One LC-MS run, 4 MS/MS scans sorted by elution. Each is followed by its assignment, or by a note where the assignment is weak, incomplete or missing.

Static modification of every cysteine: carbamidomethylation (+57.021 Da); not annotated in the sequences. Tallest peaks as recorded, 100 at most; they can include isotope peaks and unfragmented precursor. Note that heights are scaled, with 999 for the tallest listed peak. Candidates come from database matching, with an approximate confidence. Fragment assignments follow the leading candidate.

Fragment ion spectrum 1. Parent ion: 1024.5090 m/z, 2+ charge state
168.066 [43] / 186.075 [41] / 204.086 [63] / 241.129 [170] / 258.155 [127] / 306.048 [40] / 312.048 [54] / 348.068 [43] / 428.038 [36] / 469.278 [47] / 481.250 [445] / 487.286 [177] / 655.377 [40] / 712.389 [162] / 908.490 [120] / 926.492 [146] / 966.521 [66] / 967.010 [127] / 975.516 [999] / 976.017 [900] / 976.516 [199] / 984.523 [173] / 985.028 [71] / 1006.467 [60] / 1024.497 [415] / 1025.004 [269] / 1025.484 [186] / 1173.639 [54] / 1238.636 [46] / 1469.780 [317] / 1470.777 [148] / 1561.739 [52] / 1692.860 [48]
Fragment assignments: 487.29 is y5 | 655.38 is y7 | 712.39 is y8 | 1173.64 is y13 | 1469.78 is y16 | 258.16 is b2 | 1561.74 is b16 | 469.28 is y5-18 | 1692.86 is y19-98 | 241.13 is b2-17 | 481.25 is b5-98 | 1238.64 is b13-98 | 975.52 is precursor-98(2+) | 976.02 is precursor-98(2+) M+1 | 976.52 is precursor-98(2+) M+2 | 1470.78 is y16 M+1
Assignment: TRPGS(ph)PQALGGPHGPAPATAK (confidence 90%)
Elemental formula: C85H139N28O29P
Monoisotopic mass: 2047.0000 Da
Intensity explained: 67%
Bonds covered: 6 of 20
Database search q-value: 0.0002
Order not shown by the fragments: T1-R2, P3-S5, P6-A8, L9-H13, P15-A16, P17-K21

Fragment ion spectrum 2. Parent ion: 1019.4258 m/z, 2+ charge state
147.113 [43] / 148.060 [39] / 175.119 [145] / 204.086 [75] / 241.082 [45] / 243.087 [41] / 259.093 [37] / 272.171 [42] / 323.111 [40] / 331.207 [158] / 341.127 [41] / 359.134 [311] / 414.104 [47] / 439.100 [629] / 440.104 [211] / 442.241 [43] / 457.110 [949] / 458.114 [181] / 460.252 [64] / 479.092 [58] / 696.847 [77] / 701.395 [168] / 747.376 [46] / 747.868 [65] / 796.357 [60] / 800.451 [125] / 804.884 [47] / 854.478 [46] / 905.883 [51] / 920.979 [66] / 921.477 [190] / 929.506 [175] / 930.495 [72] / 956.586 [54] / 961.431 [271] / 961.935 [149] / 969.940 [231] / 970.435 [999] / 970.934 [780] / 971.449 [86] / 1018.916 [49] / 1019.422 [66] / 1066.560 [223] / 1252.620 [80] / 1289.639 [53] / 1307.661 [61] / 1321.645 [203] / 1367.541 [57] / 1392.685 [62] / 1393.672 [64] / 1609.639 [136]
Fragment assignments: 175.12 is y1 | 331.21 is y3 | 460.25 is y4 | 701.40 is y6 | 800.45 is y7 | 929.51 is y8 | 1066.56 is y9 | 1252.62 is y11 | 796.36 is y14(2+) | 442.24 is y4-18 | 1321.65 is y12-98 | 1392.69 is y13-98 | 696.85 is y13-98(2+) | 747.38 is y14-98(2+) | 804.88 is y15-98(2+) | 1367.54 is b13-98 | 1609.64 is b15-98 | 970.44 is precursor-98(2+) | 1019.42 is precursor(2+) | 970.93 is precursor-98(2+) M+1
Assignment: SEDDTAS(ph)GEHEVQIEGVR (confidence 99%)
Elemental formula: C78H125N24O38P
Monoisotopic mass: 2036.8324 Da
Intensity explained: 46%
Bonds covered: 9 of 17
Order not shown by the fragments: S1-D4, T5-S7, G8-E9, Q13-I14, G16-V17

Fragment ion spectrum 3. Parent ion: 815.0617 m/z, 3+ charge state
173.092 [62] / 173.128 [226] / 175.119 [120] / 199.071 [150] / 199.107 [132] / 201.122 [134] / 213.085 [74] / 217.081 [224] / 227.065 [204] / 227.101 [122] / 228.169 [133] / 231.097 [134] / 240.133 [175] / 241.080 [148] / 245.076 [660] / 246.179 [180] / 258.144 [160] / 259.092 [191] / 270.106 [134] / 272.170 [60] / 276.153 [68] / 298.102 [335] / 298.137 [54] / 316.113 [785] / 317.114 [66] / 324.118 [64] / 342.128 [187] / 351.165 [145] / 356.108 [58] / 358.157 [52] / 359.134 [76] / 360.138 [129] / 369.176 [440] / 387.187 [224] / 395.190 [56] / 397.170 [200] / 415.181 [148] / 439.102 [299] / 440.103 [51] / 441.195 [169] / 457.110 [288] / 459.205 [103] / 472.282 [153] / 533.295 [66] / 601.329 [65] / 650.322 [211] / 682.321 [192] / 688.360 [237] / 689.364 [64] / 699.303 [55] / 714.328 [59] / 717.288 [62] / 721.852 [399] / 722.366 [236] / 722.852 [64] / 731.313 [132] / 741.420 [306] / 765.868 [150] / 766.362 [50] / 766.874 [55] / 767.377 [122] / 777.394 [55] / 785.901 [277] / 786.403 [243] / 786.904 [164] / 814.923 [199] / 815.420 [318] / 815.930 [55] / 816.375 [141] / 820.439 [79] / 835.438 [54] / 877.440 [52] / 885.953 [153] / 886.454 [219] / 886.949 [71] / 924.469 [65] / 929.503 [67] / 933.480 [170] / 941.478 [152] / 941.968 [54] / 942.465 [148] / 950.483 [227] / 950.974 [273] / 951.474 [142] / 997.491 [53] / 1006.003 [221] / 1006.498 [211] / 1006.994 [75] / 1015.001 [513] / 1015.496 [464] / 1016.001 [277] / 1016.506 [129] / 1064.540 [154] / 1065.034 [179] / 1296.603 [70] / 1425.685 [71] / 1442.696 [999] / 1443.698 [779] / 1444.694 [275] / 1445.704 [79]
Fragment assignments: 276.15 is y2 | 533.30 is y4 | 933.48 is y8 | 1442.70 is y13 | 721.85 is y13(2+) | 785.90 is y14(2+) | 835.44 is y15(2+) | 885.95 is y16(2+) | 950.48 is y17(2+) | 1015.00 is y18(2+) | 1064.54 is y19(2+) | 245.08 is b2 | 316.11 is b3 | 415.18 is b4 | 258.14 is y2-18 | 387.19 is y3-18 | 1425.69 is y13-17 | 777.39 is y14-17(2+) | 877.44 is y16-17(2+) | 941.48 is y17-18(2+) | 941.97 is y17-17(2+) | 1006.00 is y18-18(2+) | 227.07 is b2-18 | 298.10 is b3-18 | 397.17 is b4-18 | 682.32 is b13-18(2+) | 217.08 is a2 | 173.13 is int(TV-28) | 199.11 is int(PE-28) | 201.12 is int(TV) | 213.09 is int(ET-18) | 227.10 is int(PE) | 228.17 is int(VK) | 231.10 is int(ET) | 241.08 is int(EE-18) | 259.09 is int(EE) | 342.13 is int(EET-18) | 358.16 is int(VEE) | 360.14 is int(EET) | 459.21 is int(VEET) | 317.11 is b3 M+1 | 786.40 is y14(2+) M+1 | 786.90 is y14(2+) M+2 | 886.45 is y16(2+) M+1 | 886.95 is y16(2+) M+2 | 1006.50 is y18-18(2+) M+1 | 1006.99 is y18-18(2+) M+2 | 1015.50 is y18(2+) M+1 | 1016.00 is y18(2+) M+2 | 1016.51 is y18(2+) M+3 | 1065.03 is y19(2+) M+1 | 1443.70 is y13 M+1 | 1444.69 is y13 M+2 | 1445.70 is y13 M+3
Assignment: EDAVEETVKPGPEEGTLEKEEK (confidence 99%)
Elemental formula: C103H167N25O43
Monoisotopic mass: 2442.1650 Da
Intensity explained: 66%
Bonds covered: 11 of 21
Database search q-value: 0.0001
Order not shown by the fragments: E1-D2, P10-E14, G15-E18, K19-E20, E21-K22

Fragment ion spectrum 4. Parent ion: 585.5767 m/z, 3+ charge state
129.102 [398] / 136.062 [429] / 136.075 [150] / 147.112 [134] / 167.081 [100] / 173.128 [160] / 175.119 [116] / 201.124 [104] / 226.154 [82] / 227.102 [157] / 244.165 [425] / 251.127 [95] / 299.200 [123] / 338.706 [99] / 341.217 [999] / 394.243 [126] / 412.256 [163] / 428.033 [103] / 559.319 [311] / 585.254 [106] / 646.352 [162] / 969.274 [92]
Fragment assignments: 147.11 is y1 | 244.17 is y2 | 341.22 is y3 | 412.26 is y4 | 559.32 is y5 | 969.27 is b8 | 129.10 is y1-18 | 226.15 is y2-18 | 394.24 is y4-18
Assignment: T(ph)PSDDEEDNLFAPPK (confidence 65%); or TPS(ph)DDEEDNLFAPPK (confidence 25%)

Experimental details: The study covers Macaca mulatta and Rattus norvegicus. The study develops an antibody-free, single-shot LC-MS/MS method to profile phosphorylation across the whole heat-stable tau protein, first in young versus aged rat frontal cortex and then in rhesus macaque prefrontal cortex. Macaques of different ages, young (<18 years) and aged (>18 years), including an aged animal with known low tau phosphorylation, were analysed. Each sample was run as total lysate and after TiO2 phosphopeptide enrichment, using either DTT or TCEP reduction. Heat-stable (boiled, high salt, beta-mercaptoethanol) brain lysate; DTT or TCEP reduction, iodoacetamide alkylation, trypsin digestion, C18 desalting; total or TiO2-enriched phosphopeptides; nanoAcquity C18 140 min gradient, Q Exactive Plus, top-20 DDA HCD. Recorded for this sample: material: dorsolateral prefrontal cortex; time: 7 years of age; age group: young; extract: heat-stable fraction, TiO2 phosphopeptide enrichment. Peptides were generated by digestion with trypsin.